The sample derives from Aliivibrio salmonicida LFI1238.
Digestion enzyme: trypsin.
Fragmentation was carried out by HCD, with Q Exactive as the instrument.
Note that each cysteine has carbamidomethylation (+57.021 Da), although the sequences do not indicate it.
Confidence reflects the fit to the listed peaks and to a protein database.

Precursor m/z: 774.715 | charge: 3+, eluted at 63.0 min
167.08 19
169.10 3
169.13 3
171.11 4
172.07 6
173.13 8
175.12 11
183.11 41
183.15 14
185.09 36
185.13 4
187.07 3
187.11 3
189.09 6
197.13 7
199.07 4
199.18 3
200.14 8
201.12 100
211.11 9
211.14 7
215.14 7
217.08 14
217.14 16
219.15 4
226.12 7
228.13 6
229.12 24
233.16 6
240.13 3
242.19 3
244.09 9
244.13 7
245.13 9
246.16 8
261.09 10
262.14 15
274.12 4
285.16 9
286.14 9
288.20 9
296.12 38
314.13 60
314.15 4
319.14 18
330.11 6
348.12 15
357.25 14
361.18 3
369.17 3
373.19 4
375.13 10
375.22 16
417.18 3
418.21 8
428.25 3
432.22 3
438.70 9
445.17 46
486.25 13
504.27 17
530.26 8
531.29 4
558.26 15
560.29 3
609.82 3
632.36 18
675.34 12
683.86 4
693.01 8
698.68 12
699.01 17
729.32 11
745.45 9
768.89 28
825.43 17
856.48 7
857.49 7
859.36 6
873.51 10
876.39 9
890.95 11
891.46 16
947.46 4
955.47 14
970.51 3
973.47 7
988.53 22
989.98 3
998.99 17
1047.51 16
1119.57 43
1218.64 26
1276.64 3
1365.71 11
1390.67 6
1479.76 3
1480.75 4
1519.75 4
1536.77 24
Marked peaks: a2+ (201.12), internal PSE (314.13), internal PSEM (445.17), y9+ (1119.57), internal PSE-H2O (296.12), internal PS (185.09), y13++ (768.89), y10+ (1218.64), y13+ (1536.77), b2+ (229.12), y8+ (988.53), internal PS-H2O (167.08), internal GNF (319.14), y5+ (632.36), y18+++ isotope (699.01), y4+ (504.27), y14++ (825.43), y17++ (998.99), y3+ (375.22), y18++ (1047.51), internal MI-CO (217.14), y15++ isotope (891.46), y2+ (262.14), internal PSEMI (558.26), internal SEM (348.12), internal SE (217.08), y16++ (955.47), y4-H2O+ (486.25), y18+++ (698.68), y11+ (1365.71), y15++ (890.95), internal EM (261.09), internal MDQ (375.13), y7+ (873.51), internal MI (245.13), y6+ (745.45), internal DQ (244.09), internal IGN (285.16), b2-H2O+ (211.11), internal GNFV (418.21), y2-H2O+ (244.13), y7-NH3+ isotope (857.49), internal VP (197.13), y7-NH3+ (856.48), internal GN (172.07), internal SEM-H2O (330.11), internal SE-CO (189.09), internal IG (171.11), internal SE-H2O (199.07), y13-NH3+ (1519.75), internal LK (242.19), y9++ (560.29), internal NFV (361.18), internal IGNF (432.22), y12+ (1479.76), y7-H2O++ (428.25), y17-H2O++ (989.98), y10++ (609.82), internal VP-CO (169.13), y8-H2O+ (970.51)
Candidates, best first:
1. EVPSEMIGNFVMDQLKELDK [very high, 99%]
Modifications: none
Matched intensity: 76%
Protein's organism: Aliivibrio salmonicida